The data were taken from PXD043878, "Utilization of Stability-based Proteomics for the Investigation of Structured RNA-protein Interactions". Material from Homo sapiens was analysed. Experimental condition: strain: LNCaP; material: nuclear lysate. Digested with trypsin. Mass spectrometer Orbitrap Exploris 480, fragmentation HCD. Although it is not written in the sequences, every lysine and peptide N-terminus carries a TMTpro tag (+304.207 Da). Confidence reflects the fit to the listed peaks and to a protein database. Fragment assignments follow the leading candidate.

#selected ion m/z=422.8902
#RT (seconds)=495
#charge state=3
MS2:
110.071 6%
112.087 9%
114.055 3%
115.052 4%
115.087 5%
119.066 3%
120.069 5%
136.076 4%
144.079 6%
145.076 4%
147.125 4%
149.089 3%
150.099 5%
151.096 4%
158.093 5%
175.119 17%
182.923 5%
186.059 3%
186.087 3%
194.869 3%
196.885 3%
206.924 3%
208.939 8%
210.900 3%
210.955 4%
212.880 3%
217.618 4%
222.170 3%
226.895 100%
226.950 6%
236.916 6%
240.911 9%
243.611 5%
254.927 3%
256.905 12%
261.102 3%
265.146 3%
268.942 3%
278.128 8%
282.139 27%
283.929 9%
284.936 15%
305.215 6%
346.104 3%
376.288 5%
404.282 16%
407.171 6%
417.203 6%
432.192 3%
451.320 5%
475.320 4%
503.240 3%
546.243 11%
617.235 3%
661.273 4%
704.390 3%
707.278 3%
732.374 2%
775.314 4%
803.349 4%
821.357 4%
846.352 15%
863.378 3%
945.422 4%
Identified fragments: 175.119 y(1); 278.128 y(2); 217.618 y(3)++; 282.139 y(4)++; 863.378 y(7); 432.192 y(7)++; 404.282 b(1); 475.320 b(2); 704.390 b(4); 158.093 y(1)-NH3; 261.102 y(2)-NH3; 417.203 y(3)-NH3; 546.243 y(4)-NH3; 661.273 y(5)-NH3; 775.314 y(6)-NH3; 846.352 y(7)-NH3; 376.288 a(1); 112.087 immonium R-NH3; 305.215 cleaved tag
Rank 1: VANDERCR, probability 99%
PTMs: only the fixed ones
Theoretical neutral mass: 1265.6471 Da
Mass error: +1.3 ppm
Matched intensity: 34%
Source protein: Cleavage and polyadenylation specificity factor subunit 7 (CPSF7, Q8N684)
Taxon: Homo sapiens
Order taken from the database: N3-D4